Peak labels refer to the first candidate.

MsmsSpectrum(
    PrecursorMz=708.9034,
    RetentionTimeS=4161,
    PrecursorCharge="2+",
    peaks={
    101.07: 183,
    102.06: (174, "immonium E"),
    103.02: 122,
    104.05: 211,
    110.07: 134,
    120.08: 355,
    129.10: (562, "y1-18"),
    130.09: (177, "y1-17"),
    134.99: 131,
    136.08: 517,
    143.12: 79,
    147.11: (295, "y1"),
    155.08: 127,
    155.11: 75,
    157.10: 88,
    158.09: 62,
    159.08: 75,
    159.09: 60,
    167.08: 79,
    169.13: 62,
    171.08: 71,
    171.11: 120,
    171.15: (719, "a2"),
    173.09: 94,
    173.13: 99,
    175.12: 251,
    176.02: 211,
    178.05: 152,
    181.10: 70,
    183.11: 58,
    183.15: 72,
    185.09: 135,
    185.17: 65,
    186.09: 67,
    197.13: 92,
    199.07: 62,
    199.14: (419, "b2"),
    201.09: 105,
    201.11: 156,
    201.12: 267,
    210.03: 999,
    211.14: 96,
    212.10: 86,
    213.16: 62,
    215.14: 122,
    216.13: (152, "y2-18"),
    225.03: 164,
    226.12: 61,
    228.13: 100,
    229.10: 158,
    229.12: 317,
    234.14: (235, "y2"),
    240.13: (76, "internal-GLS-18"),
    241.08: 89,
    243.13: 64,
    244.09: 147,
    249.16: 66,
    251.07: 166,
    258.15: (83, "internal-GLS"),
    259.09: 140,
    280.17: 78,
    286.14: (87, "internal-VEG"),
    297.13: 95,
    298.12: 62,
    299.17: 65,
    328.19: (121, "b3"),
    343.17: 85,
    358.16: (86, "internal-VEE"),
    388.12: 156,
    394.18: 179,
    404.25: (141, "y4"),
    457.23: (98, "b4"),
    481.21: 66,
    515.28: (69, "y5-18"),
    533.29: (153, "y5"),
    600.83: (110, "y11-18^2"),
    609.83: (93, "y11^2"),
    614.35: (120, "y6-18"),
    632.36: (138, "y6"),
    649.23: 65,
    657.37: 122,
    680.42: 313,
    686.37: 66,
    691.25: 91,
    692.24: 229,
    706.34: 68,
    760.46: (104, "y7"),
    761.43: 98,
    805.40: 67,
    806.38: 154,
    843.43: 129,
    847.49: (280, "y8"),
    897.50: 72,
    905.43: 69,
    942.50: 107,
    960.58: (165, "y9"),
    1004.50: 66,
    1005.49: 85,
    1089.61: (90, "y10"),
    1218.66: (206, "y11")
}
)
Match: VVEELSKVEGLSK (confident, 99%)
Mass error: +3.6 ppm
Cleavages seen: 10 of 12
Precursor neutral mass: 1415.792 Da

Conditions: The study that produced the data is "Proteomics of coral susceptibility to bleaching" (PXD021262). Recorded for this sample: organism: Montipora capitata; material: coral tissue and skeletal matrix. Protein cleavage by trypsin. Instrument = Q Exactive; fragmentation = HCD.